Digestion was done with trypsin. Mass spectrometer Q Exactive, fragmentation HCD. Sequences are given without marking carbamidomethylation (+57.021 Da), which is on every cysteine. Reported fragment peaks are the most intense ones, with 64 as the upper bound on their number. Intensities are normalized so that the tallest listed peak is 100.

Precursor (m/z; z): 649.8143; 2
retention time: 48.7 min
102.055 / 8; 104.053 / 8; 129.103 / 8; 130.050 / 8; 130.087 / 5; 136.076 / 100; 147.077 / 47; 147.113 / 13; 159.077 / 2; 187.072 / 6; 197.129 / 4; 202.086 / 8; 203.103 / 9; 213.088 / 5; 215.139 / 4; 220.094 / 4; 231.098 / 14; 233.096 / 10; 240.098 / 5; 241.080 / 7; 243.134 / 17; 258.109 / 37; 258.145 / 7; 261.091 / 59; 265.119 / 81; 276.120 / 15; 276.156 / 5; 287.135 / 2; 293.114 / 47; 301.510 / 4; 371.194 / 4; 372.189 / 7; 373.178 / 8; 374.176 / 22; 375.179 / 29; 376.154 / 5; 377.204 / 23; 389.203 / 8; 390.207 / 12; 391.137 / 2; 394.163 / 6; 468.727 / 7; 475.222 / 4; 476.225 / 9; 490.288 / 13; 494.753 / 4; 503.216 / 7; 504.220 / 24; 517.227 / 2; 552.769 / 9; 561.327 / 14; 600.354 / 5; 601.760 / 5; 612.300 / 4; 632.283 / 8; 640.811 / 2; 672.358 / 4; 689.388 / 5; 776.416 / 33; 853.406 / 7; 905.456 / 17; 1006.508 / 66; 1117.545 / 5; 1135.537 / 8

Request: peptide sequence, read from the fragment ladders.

The precursor's neutral mass is 1297.614 Da, given m/z 649.8143 and charge 2+.

Stepping through the y ions from the C-terminus, beginning from water plus a proton (19.018):
y1 147.113: +128.095 = K
y2 276.156: +129.043 = E
y3 377.204: +101.048 = T
y4 490.288: +113.084 = L/I
y5 561.327: +71.039 = A
y6 689.388: +128.061 = Q
y7 776.416: +87.028 = S
y8 905.456: +129.040 = E
y9 1006.508: +101.052 = T
Going from the last y ion to the whole peptide (MH+): 292.11 = tentatively E + Y, order unknown

b-ion ladder, read starting at the N-terminus, from a single proton (1.007):
b2 293.114: +292.107 = tentatively E + Y, order unknown
b3 394.163: +101.049 = T

Putting the steps together: [292.107 Da]TESQALTEK. This is not a full sequence. Any L could be I.

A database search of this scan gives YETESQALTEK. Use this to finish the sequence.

The gap of 292.107 is YE, calculated 292.106.
Total: 1297.604 Da calculated, 1297.614 Da from the precursor.

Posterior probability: 0.90
What each peak is:
* 147.113 = y1
* 276.156 = y2
* 377.204 = y3
* 490.288 = y4
* 561.327 = y5
* 689.388 = y6
* 776.416 = y7
* 905.456 = y8
* 1006.508 = y9
* 293.114 = b2
* 394.163 = b3
* 129.103 = y1-H2O
* 130.087 = y1-NH3
* 258.145 = y2-H2O
* 672.358 = y6-NH3
* 494.753 = y9-H2O++
* 1117.545 = y10-H2O
* 376.154 = b3-H2O
* 265.119 = a2
* 640.811 = precursor-H2O++
* 197.129 = LT-H2O internal
* 203.103 = ET-CO internal
* 213.088 = ET-H2O internal
* 215.139 = LT internal
* 231.098 = ET internal
* 287.135 = SQA internal
* 102.055 = imm(E)
* 136.076 = imm(Y)